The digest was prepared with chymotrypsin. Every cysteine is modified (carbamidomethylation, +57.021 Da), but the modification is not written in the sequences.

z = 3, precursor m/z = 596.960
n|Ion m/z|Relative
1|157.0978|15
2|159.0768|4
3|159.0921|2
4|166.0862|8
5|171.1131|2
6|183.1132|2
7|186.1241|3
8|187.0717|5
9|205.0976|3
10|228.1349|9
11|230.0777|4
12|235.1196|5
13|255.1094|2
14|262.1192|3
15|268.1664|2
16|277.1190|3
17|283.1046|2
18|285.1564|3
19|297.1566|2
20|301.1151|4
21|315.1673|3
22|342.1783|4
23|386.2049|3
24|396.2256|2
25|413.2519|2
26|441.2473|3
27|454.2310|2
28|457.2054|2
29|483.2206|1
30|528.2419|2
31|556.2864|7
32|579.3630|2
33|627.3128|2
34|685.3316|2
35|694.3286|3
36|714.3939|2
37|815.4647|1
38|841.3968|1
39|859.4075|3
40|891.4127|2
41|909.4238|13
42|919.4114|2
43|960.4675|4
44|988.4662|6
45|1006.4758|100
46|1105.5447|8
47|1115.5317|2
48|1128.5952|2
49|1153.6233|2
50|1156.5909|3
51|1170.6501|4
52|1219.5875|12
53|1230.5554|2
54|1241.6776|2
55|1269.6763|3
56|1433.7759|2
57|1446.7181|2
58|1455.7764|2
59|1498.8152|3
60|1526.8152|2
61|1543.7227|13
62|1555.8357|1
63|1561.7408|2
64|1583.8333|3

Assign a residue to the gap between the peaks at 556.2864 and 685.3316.
The residue matching the gap of 129.0452 is glutamate (E), residue mass 129.0426.

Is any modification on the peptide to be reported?
No modifications to list.

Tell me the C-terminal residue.
Residue: phenylalanine (F).

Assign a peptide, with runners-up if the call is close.
GVADGGINVPHSESRFF
Probability: 0.99

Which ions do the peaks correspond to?
1006.4758 is y8, 157.0978 is b2, 1543.7227 is y14-H2O, 909.4238 is y7, 1219.5875 is y10, 228.1349 is b3, 166.0862 is y1, 1105.5447 is y9, 556.2864 is y4, 988.4662 is y8-H2O, 187.0717 is int. AD, 235.1196 is int. PH, 230.0777 is int. DGG, 159.0768 is int. AD-CO, 342.1783 is int. GGIN, 301.1151 is int. ADGG, 285.1564 is int. GIN, 694.3286 is int. PHSESR, 1446.7181 is y13, 685.3316 is y5, 457.2054 is b6, 891.4127 is y7-H2O, 171.1131 is int. VA, 1561.7408 is y14

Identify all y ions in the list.
y1, y4, y5, y7, y8, y9, y10, y13 and y14.

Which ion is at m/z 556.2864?
At m/z 556.2864 the ion is y4, which denotes the last 4 residues (SRFF), charge 1+.

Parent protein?
Large ribosomal subunit protein uL18 (rpl-5, P49405), residues 164 to 180.

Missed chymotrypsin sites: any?
Uncut after F16; total 1.